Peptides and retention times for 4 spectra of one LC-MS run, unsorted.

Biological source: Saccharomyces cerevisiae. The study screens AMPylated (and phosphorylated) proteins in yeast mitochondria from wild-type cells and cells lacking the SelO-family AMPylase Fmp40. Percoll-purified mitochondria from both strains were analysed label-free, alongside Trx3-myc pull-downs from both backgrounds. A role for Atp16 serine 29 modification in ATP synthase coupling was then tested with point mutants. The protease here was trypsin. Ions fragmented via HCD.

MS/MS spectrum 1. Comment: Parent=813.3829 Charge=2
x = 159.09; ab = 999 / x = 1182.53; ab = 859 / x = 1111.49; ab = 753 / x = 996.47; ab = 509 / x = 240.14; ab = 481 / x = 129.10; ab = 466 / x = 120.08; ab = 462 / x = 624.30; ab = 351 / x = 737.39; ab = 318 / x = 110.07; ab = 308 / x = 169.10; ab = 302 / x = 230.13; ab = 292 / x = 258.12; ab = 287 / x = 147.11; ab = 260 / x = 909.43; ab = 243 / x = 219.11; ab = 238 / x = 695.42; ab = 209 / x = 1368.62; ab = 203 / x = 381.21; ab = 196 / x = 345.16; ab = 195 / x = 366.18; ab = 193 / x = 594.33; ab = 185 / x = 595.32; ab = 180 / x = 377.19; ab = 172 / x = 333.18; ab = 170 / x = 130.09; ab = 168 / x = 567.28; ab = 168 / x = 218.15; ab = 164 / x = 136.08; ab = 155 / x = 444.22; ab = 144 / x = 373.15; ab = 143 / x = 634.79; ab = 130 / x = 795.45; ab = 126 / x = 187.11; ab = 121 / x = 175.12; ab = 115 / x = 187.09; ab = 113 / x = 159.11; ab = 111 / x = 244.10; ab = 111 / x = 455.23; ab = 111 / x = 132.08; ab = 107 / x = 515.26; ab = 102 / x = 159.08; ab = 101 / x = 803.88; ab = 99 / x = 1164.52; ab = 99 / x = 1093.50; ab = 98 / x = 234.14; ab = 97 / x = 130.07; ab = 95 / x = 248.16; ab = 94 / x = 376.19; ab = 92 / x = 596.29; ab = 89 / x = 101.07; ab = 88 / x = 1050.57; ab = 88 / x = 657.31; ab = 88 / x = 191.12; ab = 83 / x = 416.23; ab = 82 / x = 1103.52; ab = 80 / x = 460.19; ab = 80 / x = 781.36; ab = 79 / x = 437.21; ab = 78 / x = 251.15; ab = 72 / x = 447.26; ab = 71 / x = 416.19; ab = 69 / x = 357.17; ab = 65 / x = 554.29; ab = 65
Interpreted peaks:
147.11	y1 +K
234.14	y2 +S
381.21	y3 +F
567.28	y5 +GE
624.30	y6 +G
737.39	y7 +I
909.43	y9 +GD
996.47	y10 +S
1111.49	y11 +D
1182.53	y12 +A
1368.62	y13 +W
187.11	b2 +VS
444.22	b4 +AW
515.26	b5 +A
129.10	y1-H2O
130.09	y1-NH3
1164.52	y12-H2O
169.10	b2-H2O
240.14	b3-H2O
159.11	a2
159.08	int. SA
244.10	int. GGE
345.16	int. SAW
373.15	int. WAD
460.19	int. WADS
120.08	F immonium
159.09	W immonium
Putative peptide: VSAWADSGDIGGEFSK [99%]
Retention time: 48.9 min

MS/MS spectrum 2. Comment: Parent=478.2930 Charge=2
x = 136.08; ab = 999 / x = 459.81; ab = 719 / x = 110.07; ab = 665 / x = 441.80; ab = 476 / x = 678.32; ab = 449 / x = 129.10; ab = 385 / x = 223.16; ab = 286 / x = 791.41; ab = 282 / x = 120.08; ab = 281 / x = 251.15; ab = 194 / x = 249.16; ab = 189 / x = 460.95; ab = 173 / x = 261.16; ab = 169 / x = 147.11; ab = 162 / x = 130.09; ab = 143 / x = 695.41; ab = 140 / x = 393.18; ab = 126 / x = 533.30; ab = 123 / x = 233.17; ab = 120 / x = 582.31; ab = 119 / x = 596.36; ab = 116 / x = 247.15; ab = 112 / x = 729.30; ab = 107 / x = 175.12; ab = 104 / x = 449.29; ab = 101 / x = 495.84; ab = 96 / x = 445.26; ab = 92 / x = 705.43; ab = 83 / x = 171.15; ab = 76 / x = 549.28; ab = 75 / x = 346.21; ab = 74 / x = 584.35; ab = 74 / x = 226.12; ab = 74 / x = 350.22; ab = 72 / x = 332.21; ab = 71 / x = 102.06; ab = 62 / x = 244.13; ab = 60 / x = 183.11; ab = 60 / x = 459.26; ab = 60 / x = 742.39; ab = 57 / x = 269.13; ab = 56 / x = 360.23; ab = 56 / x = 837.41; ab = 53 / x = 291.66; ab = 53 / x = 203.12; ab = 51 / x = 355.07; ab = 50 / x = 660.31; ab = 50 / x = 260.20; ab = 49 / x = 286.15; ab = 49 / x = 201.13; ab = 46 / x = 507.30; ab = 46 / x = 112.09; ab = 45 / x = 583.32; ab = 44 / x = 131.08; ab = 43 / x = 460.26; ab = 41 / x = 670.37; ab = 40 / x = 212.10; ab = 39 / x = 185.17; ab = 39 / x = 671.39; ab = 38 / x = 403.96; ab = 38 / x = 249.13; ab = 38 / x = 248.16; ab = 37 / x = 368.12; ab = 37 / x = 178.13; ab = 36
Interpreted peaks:
147.11	y1 +K
261.16	y2 +N
360.23	y3 +V
507.30	y4 +F
705.43	y6 +VV
251.15	b2 +HI
350.22	b3 +V
449.29	b4 +V
596.36	b5 +F
129.10	y1-H2O
130.09	y1-NH3
244.13	y2-NH3
332.21	b3-H2O
223.16	a2
346.21	int. VVF
460.26	int. VFVN
110.07	H immonium
120.08	F immonium
Putative peptide: HIVVFVNK [99%]
Retention time: 22.8 min

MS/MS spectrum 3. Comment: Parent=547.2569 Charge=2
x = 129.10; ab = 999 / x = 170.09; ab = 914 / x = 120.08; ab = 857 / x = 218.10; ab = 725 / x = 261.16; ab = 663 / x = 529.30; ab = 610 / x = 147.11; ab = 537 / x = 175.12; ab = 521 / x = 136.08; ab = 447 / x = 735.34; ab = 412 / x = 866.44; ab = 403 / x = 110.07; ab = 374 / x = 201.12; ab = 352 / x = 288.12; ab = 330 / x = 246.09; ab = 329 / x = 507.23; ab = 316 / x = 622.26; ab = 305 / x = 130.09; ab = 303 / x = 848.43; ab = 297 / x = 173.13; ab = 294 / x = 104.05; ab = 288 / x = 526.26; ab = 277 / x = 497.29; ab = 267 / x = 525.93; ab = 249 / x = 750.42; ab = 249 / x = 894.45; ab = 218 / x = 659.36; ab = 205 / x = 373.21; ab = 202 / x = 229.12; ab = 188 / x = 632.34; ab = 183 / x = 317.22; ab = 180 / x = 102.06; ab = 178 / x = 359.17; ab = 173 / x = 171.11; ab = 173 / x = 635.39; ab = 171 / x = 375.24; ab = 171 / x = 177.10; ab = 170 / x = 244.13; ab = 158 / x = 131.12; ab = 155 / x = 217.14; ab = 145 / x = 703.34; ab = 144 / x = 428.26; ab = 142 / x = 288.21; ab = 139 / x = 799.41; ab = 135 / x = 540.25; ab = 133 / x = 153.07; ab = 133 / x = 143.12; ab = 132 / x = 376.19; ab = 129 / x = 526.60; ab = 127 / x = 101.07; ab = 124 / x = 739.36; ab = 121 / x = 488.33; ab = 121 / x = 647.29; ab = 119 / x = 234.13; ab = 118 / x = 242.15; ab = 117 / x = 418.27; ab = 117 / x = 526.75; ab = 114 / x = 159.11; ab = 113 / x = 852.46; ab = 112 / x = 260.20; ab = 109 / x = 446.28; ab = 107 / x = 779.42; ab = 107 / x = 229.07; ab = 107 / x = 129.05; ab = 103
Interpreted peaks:
147.11	y1 +K
261.16	y2 +N
376.19	y3 +N[Deamidated]
507.23	y4 +M
622.26	y5 +D
735.34	y6 +L
848.43	y7 +L
246.09	b2 +NM
359.17	b3 +L
129.10	y1-H2O
130.09	y1-NH3
244.13	y2-NH3
229.07	b2-NH3
218.10	a2
104.05	M immonium
Putative peptide: NMLLDMN[Deamidated]NK [95%] or NMLLDMNN[Deamidated]K [5%]
Retention time: 43.7 min

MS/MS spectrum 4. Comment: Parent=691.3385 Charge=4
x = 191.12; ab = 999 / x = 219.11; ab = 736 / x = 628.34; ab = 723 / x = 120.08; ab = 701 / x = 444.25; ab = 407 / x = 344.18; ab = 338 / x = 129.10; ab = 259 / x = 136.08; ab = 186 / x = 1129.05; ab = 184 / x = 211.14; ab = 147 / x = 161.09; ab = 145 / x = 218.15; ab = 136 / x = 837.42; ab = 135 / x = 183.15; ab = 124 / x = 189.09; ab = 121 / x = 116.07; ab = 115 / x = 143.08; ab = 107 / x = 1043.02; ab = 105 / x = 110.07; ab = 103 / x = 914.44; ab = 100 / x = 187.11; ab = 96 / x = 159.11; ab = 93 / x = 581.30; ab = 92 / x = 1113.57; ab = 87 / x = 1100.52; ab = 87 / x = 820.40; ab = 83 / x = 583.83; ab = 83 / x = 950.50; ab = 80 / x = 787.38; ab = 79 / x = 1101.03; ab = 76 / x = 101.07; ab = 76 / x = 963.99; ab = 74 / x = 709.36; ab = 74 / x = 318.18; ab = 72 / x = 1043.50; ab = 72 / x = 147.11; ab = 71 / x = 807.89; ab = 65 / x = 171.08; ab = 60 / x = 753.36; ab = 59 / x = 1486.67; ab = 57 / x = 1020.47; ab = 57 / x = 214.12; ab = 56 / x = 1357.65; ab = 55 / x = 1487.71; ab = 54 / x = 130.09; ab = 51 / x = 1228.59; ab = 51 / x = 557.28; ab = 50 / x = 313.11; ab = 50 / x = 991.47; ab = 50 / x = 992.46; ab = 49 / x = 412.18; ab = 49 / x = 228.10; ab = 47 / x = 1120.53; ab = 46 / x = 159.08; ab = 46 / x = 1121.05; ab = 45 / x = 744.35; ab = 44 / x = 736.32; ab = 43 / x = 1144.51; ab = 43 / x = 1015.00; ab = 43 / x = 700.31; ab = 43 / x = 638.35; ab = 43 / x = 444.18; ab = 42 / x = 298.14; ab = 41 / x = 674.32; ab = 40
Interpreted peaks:
147.11	y1 +K
218.15	y2 +A
444.25	y4 +PE
581.30	y5 +H
709.36	y6 +Q
837.42	y7 +Q
950.50	y8 +L
1113.57	y9 +Y
557.28	y9²⁺
1228.59	y10 +D
1357.65	y11 +E
1486.67	y12 +E
807.89	y13²⁺ +K
914.44	y15²⁺ +NV
963.99	y16²⁺ +V
1043.02	y18²⁺ +GT
1100.52	y19²⁺ +D
1129.05	y20²⁺ +G
219.11	b2 +AF
318.18	b3 +V
129.10	y1-H2O
130.09	y1-NH3
820.40	y7-NH3
1120.53	y20-NH3²⁺
191.12	a2
159.08	int. TG
159.11	int. VS-CO
161.09	int. ST-CO
171.08	int. ST-H2O
187.11	int. VS
189.09	int. ST
214.12	int. VN
298.14	int. PEA
101.07	Q immonium
110.07	H immonium
120.08	F immonium
136.08	Y immonium
Putative peptide: AFVSTGDGTVNVKEEDYLQQHPEAK [99%]
Retention time: 34.0 min